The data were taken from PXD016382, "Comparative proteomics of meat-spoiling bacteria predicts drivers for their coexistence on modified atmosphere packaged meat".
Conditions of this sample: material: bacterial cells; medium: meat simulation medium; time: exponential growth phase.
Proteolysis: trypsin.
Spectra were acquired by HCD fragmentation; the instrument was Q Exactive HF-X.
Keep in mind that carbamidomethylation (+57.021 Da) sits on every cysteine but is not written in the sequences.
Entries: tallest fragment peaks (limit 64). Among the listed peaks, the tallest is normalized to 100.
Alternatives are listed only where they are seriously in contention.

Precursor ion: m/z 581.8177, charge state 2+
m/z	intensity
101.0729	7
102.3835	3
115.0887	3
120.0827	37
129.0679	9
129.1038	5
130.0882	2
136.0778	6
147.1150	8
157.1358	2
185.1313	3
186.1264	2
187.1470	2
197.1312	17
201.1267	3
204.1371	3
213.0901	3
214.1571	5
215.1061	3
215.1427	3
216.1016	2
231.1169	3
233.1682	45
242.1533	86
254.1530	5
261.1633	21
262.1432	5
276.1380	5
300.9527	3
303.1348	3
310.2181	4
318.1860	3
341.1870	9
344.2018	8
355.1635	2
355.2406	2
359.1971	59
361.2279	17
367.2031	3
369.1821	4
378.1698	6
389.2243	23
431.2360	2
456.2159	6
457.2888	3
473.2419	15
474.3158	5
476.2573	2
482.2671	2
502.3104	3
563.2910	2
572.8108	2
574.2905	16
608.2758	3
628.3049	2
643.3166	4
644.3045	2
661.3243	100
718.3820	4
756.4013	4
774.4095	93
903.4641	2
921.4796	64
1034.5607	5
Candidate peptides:
#1 GALFISTNPDK | 99%
Modified residues: none; Theoretical neutral mass: 1161.6030 Da; Mass error: +15.3 ppm; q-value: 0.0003; Precursor neutral mass: 1161.621 Da
Peak labels: {"a(2)": 101.0729, "immonium F": 120.0827, "b(2)": 129.0679, "y(1)-H2O": 129.1038, "y(1)-NH3": 130.0882, "y(1)": 147.1150, "internal AL-CO": 157.1358, "internal AL": 185.1313, "internal IS": 201.1267, "internal PD": 213.0901, "a(3)": 214.1571, "internal TN": 216.1016, "internal LF-CO": 233.1682, "b(3)": 242.1533, "internal LF": 261.1633, "y(2)": 262.1432, "internal STN": 303.1348, "y(3)-H2O": 341.1870, "y(3)": 359.1971, "a(4)": 361.2279, "b(4)": 389.2243, "y(4)-NH3": 456.2159, "y(4)": 473.2419, "a(5)": 474.3158, "b(5)": 502.3104, "parent-H2O²⁺": 572.8108, "y(5)": 574.2905, "y(6)-H2O": 643.3166, "y(6)": 661.3243, "y(7)-H2O": 756.4013, "y(7)": 774.4095, "y(8)-H2O": 903.4641, "y(8)": 921.4796, "y(9)": 1034.5607}